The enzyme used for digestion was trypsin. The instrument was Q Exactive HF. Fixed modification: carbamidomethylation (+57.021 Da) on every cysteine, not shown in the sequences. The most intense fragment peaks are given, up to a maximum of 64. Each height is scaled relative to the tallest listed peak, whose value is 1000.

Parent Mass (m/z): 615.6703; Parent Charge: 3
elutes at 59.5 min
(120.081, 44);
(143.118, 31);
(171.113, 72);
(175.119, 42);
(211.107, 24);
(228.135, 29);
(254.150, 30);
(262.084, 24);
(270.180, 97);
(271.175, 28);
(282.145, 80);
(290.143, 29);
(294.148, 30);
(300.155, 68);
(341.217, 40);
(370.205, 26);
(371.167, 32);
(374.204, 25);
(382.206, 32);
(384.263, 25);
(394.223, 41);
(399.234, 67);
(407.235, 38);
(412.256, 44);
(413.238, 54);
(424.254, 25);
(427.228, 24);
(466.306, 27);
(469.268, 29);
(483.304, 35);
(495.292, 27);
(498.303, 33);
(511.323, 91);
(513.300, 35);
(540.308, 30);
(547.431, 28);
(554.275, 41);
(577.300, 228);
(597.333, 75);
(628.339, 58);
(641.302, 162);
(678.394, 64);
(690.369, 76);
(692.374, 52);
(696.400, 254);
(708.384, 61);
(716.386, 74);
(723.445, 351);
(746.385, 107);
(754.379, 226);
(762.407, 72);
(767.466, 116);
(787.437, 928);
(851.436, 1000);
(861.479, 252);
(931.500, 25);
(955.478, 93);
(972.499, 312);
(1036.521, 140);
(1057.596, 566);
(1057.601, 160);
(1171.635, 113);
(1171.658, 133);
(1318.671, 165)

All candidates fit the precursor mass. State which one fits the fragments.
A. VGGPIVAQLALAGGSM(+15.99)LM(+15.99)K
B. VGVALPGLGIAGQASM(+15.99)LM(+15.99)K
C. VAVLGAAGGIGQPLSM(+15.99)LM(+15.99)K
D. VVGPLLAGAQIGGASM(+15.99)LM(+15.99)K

Which one? C, VAVLGAAGGIGQPLSM(+15.99)LM(+15.99)K.

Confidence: secure, 99%
Marked peaks: 143.12 a2, 171.11 b2, 228.14 internal-GGI, 270.18 b3, 294.15 y2, 341.22 internal-AVLG, 407.24 y3, 511.32 b6, 554.28 y4, 577.30 y5-CH4SO, 641.30 y5, 678.39 b9-H2O, 696.40 b9, 754.38 y6, 787.44 y7-CH4SO, 851.44 y7, 1036.52 y9